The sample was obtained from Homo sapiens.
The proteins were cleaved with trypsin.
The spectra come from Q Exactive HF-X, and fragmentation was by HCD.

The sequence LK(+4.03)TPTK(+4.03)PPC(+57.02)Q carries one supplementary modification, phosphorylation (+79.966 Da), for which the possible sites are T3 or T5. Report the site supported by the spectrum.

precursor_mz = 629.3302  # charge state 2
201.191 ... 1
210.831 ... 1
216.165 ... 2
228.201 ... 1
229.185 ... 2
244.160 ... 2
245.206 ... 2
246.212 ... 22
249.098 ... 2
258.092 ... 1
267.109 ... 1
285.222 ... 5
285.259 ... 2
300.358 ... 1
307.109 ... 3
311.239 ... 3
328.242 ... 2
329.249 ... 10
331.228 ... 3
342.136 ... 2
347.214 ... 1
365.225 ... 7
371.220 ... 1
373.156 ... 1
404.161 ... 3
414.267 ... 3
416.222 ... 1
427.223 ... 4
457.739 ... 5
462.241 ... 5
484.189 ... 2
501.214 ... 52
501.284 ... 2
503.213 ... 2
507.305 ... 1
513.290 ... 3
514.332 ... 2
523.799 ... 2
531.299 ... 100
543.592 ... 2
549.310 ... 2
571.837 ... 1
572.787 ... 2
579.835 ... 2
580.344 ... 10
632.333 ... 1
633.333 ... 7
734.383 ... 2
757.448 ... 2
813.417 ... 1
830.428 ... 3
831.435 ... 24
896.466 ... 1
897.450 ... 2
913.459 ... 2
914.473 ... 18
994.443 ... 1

T3 bears the modification, and the peptide is LK(+4.03)T(+79.97)PTK(+4.03)PPC(+57.02)Q. Supporting ion data: b3 at 427.223, y6 at 734.383 and y7 at 831.435. Fit: T3, not T5.

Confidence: 0.99
Ions assigned: 228.201 [b2-18] | 229.185 [b2-17] | 246.212 [b2] | 258.092 [internal PC(+57.02)] | 307.109 [y2] | 329.249 [b3-98] | 331.228 [internal PTK(+4.03)] | 404.161 [y3] | 416.222 [y7^2] | 427.223 [b3] | 457.739 [y8-98^2] | 484.189 [y4-17] | 501.214 [y4] | 507.305 [b9-98^2] | 523.799 [y9-98^2] | 572.787 [y9^2] | 580.344 [p-98^2] | 633.333 [y5] | 734.383 [y6] | 757.448 [b6] | 813.417 [y7-18] | 831.435 [y7] | 914.473 [y8-98] | 994.443 [y8-18]